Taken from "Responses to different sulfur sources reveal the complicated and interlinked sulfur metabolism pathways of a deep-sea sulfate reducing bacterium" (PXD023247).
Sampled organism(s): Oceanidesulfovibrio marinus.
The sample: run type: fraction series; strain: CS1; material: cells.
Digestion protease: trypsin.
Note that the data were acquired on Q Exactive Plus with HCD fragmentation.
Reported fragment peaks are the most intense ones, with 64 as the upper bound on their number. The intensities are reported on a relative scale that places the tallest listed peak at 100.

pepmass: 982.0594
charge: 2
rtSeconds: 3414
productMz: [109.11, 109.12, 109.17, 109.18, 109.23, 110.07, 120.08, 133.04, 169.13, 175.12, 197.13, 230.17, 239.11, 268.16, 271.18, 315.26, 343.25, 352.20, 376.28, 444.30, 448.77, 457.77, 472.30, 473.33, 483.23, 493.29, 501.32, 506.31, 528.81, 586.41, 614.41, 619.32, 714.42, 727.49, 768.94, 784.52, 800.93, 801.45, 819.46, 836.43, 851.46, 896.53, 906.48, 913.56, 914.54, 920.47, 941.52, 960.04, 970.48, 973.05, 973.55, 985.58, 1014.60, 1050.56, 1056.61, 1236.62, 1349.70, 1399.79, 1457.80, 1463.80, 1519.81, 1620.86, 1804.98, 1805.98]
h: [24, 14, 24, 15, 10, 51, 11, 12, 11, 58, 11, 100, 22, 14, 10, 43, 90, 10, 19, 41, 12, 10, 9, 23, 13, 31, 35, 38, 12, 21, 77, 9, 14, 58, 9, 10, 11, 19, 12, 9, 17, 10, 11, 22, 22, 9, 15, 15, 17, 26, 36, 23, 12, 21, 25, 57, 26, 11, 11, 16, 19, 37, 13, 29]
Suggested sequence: [TMT6plex]-LTGLIGETLNSEAFLR 0.99
Modifications: a TMT 6/10/11-plex tag on the N-terminus
Matched intensity: 59%
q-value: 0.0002
Protein match: Alpha-1,4 glucan phosphorylase (DQK91_00720, A0A6P1ZKK9)
Position in protein: 510-525
Measured neutral mass: 1962.104 Da
Ion assignments: 120.08 imm(F), 175.12 y(1), 230.17 cleaved tag, 271.18 y(2)-NH3, 315.26 a(1), 343.25 b(1), 444.30 b(2), 473.33 a(3), 501.32 b(3), 506.31 y(4), 586.41 a(4), 614.41 b(4), 727.49 b(5), 784.52 b(6), 836.43 y(7), 913.56 b(7), 973.05 parent-H2O++, 973.55 parent-NH3++, 1014.60 b(8), 1050.56 y(9), 1236.62 y(11), 1349.70 y(12), 1457.80 b(12), 1519.81 y(14), 1620.86 y(15)